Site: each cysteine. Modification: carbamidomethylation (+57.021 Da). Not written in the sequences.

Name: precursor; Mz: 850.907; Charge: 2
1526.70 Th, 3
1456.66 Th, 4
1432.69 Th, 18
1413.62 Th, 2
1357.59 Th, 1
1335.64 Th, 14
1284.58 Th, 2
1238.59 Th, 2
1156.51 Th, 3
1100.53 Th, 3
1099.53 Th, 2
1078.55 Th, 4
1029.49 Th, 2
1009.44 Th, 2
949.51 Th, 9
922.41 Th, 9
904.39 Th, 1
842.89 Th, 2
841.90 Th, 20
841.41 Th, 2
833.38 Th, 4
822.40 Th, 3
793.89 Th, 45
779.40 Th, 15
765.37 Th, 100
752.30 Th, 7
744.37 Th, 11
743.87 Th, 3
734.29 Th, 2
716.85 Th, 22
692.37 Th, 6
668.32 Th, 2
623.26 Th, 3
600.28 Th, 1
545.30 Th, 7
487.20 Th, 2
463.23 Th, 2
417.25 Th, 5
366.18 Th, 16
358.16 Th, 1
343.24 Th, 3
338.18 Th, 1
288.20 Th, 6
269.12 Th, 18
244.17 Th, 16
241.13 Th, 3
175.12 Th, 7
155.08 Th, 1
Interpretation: GGGPPPCEVASFQELR (confidence 0.99)
Modifications: only the fixed ones
Formula: C73H113N21O24S
Calculated monoisotopic mass: 1699.7988 Da
Bond coverage: 14 of 15
Neutral mass: 1699.799 Da
Stretches of unproven order: V9-A10
Fragment ions:
155.08 → int(GP)
175.12 → y1
241.13 → a4
269.12 → b4
288.20 → y2
338.18 → a5
366.18 → b5
417.25 → y3
463.23 → b6
545.30 → y4
623.26 → b7
668.32 → y11++
692.37 → y5
716.85 → y12++
734.29 → b8-H2O
752.30 → b8
765.37 → y13++
779.40 → y6
793.89 → y14++
822.40 → y15++
841.90 → parent-H2O++
922.41 → b10
949.51 → y8
1009.44 → b11
1078.55 → y9
1156.51 → b12
1238.59 → y10
1284.58 → b13
1335.64 → y11
1413.62 → b14
1432.69 → y12
1526.70 → b15

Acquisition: Sample conditions: run type: standard. Fragmentation was carried out by HCD. Source: synthetic peptides.